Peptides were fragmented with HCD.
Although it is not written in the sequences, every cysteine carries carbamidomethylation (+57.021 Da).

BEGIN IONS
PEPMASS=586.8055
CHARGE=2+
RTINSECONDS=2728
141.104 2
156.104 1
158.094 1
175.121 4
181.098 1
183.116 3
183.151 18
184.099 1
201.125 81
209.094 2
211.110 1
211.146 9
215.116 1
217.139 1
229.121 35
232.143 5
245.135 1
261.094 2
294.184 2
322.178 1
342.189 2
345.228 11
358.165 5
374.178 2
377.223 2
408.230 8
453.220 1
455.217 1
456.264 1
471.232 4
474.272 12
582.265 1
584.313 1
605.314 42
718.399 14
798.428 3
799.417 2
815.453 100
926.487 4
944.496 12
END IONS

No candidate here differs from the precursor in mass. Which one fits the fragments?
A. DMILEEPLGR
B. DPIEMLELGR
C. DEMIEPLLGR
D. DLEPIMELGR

Answer: D
For the b and y ions, the match counts are 3 for A, 7 for B, 3 for C and 12 for D.

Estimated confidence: confident
Fragment matches: 815.45 y7, 201.13 a2, 605.31 y5, 229.12 b2, 183.15 int(PI-CO), 718.40 y6, 474.27 y4, 944.50 y8, 345.23 y3, 211.15 int(PI), 408.23 y7^2+, 232.14 y2, 358.17 b3, 926.49 y8-H2O, 175.12 y1, 471.23 int(EPIM), 798.43 y7-NH3, 261.09 int(ME), 374.18 int(IME), 342.19 int(PIM), 584.31 int(PIMEL), 158.09 y1-NH3, 456.26 y4-H2O, 455.22 b4, 217.14 int(IM-CO), 245.14 int(IM), 211.11 b2-H2O, 215.12 y2-NH3